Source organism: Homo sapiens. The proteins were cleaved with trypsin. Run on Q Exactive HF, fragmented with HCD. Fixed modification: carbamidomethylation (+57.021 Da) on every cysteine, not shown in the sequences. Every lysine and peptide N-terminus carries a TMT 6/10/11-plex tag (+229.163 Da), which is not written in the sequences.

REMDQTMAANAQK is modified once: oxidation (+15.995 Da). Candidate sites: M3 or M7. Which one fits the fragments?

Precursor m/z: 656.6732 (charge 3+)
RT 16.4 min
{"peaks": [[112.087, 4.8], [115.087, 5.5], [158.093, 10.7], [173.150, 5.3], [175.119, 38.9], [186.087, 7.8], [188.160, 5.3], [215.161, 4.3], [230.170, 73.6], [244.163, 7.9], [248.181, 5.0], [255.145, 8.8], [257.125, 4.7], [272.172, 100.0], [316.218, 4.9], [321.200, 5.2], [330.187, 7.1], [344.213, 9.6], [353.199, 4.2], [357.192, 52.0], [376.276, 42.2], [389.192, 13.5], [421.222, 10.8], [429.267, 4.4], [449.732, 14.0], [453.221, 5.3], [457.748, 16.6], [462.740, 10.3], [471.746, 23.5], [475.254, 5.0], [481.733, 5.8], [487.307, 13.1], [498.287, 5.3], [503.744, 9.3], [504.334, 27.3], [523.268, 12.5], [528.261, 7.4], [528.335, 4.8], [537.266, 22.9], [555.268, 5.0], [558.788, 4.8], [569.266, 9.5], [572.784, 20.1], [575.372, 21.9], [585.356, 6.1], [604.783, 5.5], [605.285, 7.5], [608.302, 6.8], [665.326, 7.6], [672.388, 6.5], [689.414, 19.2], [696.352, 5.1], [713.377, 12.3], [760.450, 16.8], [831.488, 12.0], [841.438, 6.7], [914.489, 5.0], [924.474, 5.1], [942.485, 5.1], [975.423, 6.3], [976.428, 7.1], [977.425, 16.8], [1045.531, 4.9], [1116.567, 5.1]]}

Agreement with b4 2+ at 389.192, b5 2+ at 453.221 and b6 2+ at 503.744 is found for M3 but not for M7. site: M3 | peptide: REM[+15.9949]DQTMAANAQK.

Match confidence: 0.99
Annotation:
- 112.087: immonium R-NH3
- 230.170: cleaved tag
- 257.125: internal AAN
- 376.276: y1
- 389.192: b4 2+
- 453.221: b5 2+
- 487.307: y2-NH3
- 498.287: b2-NH3
- 503.744: b6 2+
- 504.334: y2
- 569.266: b7 2+
- 575.372: y3
- 604.783: b8 2+
- 605.285: b8 2+ M+1
- 672.388: y4-NH3
- 689.414: y4
- 713.377: b4-CH4SO
- 760.450: y5
- 831.488: y6
- 841.438: b5-CH4SO
- 942.485: b6-CH4SO